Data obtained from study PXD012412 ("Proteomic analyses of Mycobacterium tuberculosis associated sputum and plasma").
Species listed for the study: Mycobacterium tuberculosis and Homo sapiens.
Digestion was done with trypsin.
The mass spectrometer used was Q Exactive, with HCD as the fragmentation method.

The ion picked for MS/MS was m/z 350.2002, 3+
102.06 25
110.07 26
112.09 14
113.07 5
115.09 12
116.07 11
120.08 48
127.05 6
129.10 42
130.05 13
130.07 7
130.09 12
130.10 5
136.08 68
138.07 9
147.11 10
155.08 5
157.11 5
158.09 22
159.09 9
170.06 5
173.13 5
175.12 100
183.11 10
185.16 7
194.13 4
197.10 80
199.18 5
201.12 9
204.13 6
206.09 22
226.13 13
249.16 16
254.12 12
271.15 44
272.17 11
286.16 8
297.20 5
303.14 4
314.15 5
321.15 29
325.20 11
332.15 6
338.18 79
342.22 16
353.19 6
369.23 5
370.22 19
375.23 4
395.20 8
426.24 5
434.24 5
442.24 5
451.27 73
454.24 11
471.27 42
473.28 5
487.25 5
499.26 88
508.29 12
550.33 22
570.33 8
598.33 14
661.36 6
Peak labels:
mz,ion
175.12,y1
338.18,y2
451.27,y3
550.33,y4
271.15,b2
370.22,b3
499.26,b4
598.33,b5
157.11,y1-18
158.09,y1-17
321.15,y2-17
434.24,y3-17
661.36,y5-18
254.12,b2-17
353.19,b3-17
342.22,a3
471.27,a4
570.33,a5
102.06,imm(E)
112.09,imm(R-17)
136.08,imm(Y)
Possible identities:
1. [Carbamidomethyl]-GRVEVLYR	0.70
2. none of these	0.30